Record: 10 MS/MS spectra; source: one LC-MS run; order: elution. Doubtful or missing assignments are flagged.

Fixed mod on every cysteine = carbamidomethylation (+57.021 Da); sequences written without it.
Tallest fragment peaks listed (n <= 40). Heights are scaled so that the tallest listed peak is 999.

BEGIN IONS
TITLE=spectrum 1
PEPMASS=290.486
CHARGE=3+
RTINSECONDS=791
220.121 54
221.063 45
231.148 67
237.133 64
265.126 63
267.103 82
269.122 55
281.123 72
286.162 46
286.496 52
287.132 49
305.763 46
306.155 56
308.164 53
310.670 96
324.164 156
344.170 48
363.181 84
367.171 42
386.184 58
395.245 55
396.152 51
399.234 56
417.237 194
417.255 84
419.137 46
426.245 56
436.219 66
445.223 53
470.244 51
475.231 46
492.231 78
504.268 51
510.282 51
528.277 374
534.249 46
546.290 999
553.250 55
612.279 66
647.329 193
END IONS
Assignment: SVHELER (about even)
Neutral mass: 868.436 Da
Fragment assignments: y(4) = 546.290, y(4)-H2O = 528.277, b(3) = 324.164, int. VH = 237.133, b(3)-H2O = 306.155, y(3)-H2O = 399.234, y(2)-NH3 = 287.132

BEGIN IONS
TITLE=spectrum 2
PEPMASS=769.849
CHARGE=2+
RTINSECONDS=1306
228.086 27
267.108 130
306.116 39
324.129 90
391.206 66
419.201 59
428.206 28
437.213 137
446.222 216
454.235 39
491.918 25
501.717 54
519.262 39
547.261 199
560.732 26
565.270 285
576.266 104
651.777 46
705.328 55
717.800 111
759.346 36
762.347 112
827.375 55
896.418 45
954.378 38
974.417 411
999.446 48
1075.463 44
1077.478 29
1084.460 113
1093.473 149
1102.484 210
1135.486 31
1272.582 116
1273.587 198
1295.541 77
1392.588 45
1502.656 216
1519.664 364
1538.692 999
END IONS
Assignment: not identified
Neutral mass: 1537.683 Da

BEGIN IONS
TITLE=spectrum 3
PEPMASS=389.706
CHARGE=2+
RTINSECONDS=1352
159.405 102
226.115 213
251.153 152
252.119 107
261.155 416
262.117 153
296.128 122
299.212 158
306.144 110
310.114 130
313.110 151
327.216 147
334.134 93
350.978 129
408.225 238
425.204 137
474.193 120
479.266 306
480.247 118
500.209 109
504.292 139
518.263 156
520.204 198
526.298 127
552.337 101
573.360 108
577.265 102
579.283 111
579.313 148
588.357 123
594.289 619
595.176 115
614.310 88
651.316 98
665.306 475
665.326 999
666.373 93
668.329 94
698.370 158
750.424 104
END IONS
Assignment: LADAFNK (almost certain)
Mods: none
Intensity explained: 39%
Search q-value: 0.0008
Protein: Exportin-4 (XPO4, Q9C0E2)
Protein positions: 1109-1115
Neutral mass: 777.397 Da
Residues the ladder does not order: N6-K7
Fragment assignments: y(6) = 665.326, y(5) = 594.289, y(2) = 261.155, y(4) = 479.266, y(3) = 408.225, b(5) = 518.263, y(5)-NH3 = 577.265

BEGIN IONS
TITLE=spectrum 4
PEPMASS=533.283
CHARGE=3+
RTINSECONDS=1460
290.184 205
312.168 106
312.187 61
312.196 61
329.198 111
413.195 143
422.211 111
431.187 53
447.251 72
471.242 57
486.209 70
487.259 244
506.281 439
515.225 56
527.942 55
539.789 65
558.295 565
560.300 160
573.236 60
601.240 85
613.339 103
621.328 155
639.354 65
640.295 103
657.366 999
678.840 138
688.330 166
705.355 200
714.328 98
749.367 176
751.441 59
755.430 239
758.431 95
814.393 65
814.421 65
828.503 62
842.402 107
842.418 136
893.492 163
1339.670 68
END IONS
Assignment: KLDYGQHVVAGTPGR (almost certain)
Mods: none
Intensity explained: 60%
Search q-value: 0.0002
Protein: Eukaryotic initiation factor 4A-III (EIF4A3, P38919)
Protein positions: 152-166
Neutral mass: 1596.827 Da
Residues the ladder does not order: K1-L2, G5-Q6, G11-T12, P13-R15
Fragment assignments: y(7) = 657.366, y(6) = 558.295, y(5) = 487.259, b(6) = 705.355, b(6)-NH3 = 688.330, y(9) = 893.492, y(12)²⁺ = 621.328, b(7)-NH3²⁺ = 413.195, y(13)²⁺ = 678.840, b(7) = 842.418, y(3) = 329.198, int. GQHV = 422.211, y(3)-NH3 = 312.168, y(9)²⁺ = 447.251, int. YGQH = 486.209, y(7)-H2O = 639.354, y(11)²⁺ = 539.789, a(7) = 814.421, b(8)²⁺ = 471.242

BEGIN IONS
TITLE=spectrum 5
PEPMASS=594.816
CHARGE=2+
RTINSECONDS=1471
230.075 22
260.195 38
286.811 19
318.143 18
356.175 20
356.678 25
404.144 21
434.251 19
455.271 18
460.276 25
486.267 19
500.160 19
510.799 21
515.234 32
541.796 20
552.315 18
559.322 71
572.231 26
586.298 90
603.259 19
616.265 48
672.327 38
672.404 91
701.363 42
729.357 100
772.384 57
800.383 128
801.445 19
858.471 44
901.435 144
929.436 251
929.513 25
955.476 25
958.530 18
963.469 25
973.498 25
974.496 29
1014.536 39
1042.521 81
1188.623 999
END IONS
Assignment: QILMENAELK (highly likely)
Mods: none
Intensity explained: 69%
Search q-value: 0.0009
Protein: Afadin- and alpha-actinin-binding protein (SSX2IP, Q9Y2D8)
Protein positions: 269-278
Neutral mass: 1187.617 Da
Residues the ladder does not order: Q1-M4, E5-N6
Fragment assignments: precursor = 1188.623, b(8) = 929.436, a(8) = 901.435, b(7) = 800.383, b(6) = 729.357, precursor-NH3²⁺ = 586.298, b(9) = 1042.521, a(6) = 701.363, y(2) = 260.195, y(4) = 460.276, b(4) = 486.267

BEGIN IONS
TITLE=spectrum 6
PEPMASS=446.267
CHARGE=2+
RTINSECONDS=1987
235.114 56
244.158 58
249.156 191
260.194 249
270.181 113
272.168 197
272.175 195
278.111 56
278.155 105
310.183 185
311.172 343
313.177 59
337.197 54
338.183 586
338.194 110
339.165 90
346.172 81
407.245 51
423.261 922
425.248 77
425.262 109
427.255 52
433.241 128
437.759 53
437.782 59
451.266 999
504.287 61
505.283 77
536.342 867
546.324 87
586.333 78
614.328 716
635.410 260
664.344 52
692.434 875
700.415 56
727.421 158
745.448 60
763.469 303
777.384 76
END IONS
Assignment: QAGVIYLK (almost certain)
Mods: none
Intensity explained: 69%
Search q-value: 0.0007
Protein: Importin-7 (IPO7, O95373)
Protein positions: 54-61
Neutral mass: 890.519 Da
Residues the ladder does not order: L7-K8
Fragment assignments: b(5)-H2O = 451.266, y(3) = 423.261, y(6) = 692.434, y(4) = 536.342, b(6)-H2O = 614.328, b(4)-H2O = 338.183, y(7) = 763.469, y(5) = 635.410, y(2) = 260.194, int. GVIY = 433.241, int. GVI = 270.181, b(4)-NH3 = 339.165, precursor-NH3²⁺ = 437.759

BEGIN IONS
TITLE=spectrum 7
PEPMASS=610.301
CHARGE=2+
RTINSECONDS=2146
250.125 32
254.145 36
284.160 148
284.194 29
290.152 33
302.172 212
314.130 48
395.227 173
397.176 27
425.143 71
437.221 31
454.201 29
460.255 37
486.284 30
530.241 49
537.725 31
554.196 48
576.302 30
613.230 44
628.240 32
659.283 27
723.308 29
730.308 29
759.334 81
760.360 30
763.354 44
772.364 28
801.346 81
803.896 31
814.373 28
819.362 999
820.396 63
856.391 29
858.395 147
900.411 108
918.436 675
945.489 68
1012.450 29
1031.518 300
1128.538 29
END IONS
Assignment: unassigned
Neutral mass: 1218.587 Da

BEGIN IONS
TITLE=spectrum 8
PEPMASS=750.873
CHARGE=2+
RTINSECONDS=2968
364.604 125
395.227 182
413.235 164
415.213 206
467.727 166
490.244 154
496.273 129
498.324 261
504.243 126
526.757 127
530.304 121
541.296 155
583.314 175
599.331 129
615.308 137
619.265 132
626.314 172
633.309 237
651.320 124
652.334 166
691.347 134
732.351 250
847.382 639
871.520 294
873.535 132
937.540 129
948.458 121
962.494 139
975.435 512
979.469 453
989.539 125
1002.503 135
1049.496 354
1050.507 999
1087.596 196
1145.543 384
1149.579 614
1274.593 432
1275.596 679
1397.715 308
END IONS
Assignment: IIEGLQDLDDDVR (almost certain)
Mods: none
Intensity explained: 28%
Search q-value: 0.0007
Protein: TATA-binding protein-associated factor 172 (BTAF1, O14981)
Protein positions: 435-447
Neutral mass: 1499.731 Da
Residues the ladder does not order: D10-R13
Fragment assignments: y(7) = 847.382, y(8) = 975.435, y(11) = 1274.593, y(10) = 1145.543, y(6) = 732.351, b(4)-H2O = 395.227, b(4) = 413.235, y(5) = 619.265, y(4) = 504.243

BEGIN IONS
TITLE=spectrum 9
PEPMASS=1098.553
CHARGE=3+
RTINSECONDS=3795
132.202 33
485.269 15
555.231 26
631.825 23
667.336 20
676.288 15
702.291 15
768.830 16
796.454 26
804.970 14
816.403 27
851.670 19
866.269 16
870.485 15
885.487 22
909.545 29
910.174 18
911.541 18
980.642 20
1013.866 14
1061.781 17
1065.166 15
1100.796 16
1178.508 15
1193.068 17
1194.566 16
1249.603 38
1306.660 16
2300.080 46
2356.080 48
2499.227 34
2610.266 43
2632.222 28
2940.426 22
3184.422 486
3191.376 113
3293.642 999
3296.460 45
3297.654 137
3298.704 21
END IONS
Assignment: LAGLEQAILSPGQNSGNYFAPIPLEDHAENK (about even)
Neutral mass: 3292.637 Da
Fragment assignments: precursor = 3293.642, y(23)²⁺ = 1249.603, b(9) = 909.545, b(8) = 796.454, y(11)²⁺ = 631.825, y(12)²⁺ = 667.336, y(22)²⁺ = 1193.068

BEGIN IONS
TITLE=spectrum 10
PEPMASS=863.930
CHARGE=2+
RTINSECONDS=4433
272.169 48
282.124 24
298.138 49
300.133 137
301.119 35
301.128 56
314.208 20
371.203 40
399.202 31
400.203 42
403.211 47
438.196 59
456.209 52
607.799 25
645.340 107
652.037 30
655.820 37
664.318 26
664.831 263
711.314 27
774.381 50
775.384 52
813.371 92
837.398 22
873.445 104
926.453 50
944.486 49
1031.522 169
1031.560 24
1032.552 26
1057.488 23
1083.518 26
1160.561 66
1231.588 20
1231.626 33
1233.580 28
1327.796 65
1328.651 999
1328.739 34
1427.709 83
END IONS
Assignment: [+42.0106]-AWVPAESAVEELMPR (almost certain)
Mods: acetylation on the N-terminus
Intensity explained: 76%
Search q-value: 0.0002
Protein: Gem-associated protein 2 (GEMIN2, O14893)
Protein positions: 13-27
Neutral mass: 1725.845 Da
Residues the ladder does not order: A1-W2, E11-L12, P14-R15
Fragment assignments: y(12) = 1328.651, y(12)²⁺ = 664.831, y(9) = 1031.522, b(2) = 300.133, y(5) = 645.340, y(7) = 873.445, y(13) = 1427.709, y(10) = 1160.561, int. PAESA = 456.209, y(6) = 774.381, int. PAE = 298.138, y(8) = 944.486, y(2) = 272.169, y(3) = 403.211, a(3) = 371.203, y(12)-H2O²⁺ = 655.820, b(3) = 399.202, y(11)-NH3²⁺ = 607.799, b(2)-H2O = 282.124, y(11) = 1231.588

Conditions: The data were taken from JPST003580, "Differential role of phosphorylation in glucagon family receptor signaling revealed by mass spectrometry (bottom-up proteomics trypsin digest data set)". Sample origin: Homo sapiens. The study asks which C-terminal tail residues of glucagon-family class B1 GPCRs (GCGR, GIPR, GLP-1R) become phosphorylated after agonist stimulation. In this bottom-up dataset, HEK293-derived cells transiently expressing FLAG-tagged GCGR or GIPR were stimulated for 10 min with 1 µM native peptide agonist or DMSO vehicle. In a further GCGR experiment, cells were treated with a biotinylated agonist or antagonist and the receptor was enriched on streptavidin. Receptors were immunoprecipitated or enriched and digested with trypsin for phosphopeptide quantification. Conditions of this sample: strain: FreeStyle 293-F; material: cells; treatment: glucagon (1-29); dose: 1 µM; time: 10 min. The protein sample was treated with trypsin for digestion.